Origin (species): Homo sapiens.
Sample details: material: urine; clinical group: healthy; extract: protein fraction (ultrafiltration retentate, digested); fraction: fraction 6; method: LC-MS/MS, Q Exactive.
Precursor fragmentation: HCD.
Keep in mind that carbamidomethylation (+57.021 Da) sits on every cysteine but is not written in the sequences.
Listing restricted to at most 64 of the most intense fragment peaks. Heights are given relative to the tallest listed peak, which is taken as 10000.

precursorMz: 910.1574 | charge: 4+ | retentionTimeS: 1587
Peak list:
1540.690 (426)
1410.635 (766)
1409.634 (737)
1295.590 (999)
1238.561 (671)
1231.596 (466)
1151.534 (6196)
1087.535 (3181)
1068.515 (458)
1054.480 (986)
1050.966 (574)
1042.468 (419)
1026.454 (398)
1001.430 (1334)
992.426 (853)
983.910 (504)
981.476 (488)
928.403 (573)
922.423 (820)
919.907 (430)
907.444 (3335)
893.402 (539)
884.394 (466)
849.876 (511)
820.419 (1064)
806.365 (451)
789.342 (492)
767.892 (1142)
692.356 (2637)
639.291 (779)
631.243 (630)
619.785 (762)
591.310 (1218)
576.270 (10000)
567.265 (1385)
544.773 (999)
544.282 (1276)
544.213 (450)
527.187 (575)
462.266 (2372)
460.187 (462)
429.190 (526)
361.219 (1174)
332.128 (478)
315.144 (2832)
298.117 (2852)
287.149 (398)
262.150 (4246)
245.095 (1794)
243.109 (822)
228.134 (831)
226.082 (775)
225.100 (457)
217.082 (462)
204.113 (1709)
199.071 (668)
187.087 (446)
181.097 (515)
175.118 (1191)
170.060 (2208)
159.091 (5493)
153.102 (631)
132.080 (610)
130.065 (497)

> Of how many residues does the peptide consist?
Residue count: 33.

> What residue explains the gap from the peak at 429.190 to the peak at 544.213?
Gap 115.023: aspartate (D), residue mass 115.027.

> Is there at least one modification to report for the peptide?
Modified: yes (oxidation on M25).

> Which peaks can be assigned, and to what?
y1 = 175.118, y2 = 262.150, y3 = 361.219, y4 = 462.266, y5 = 591.310, y6 = 692.356, y7 = 820.419, y8 = 907.444, y9 = 1054.480, y10 = 1151.534, y10(2+) = 576.270, y11 = 1238.561, y11(2+) = 619.785, y12 = 1295.590, y13 = 1409.634, b2 = 315.144, b3 = 429.190, b4 = 544.213, b5 = 631.243, b13 = 1540.690, b14(2+) = 806.365, b15(2+) = 849.876, b16(2+) = 893.402, b18(2+) = 1001.430, b19(2+) = 1050.966, y10-CH4SO = 1087.535, y10-H2O(2+) = 567.265, y12-CH4SO = 1231.596, y12-H2O(2+) = 639.291, b2-NH3 = 298.117, b4-NH3 = 527.187, b16-H2O(2+) = 884.394, b17-NH3(2+) = 928.403, b18-H2O(2+) = 992.426, a2 = 287.149, internal-SE-H2O = 199.071, internal-SE = 217.082, internal-VQ = 228.134, internal-QN = 243.109, internal-PM(+15.99) = 245.095, internal-SPM(+15.99) = 332.128, internal-PM(+15.99)SQ = 460.187, immonium W = 159.091, y13 isotope = 1410.635

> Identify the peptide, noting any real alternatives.
WQNDSPTFGEHQLASSSEVQNGSPM(+15.99)SQTETVSR
Estimated probability: 99%

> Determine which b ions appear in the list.
b2, b3, b4, b5, b13, b14, b15, b16, b18 and b19.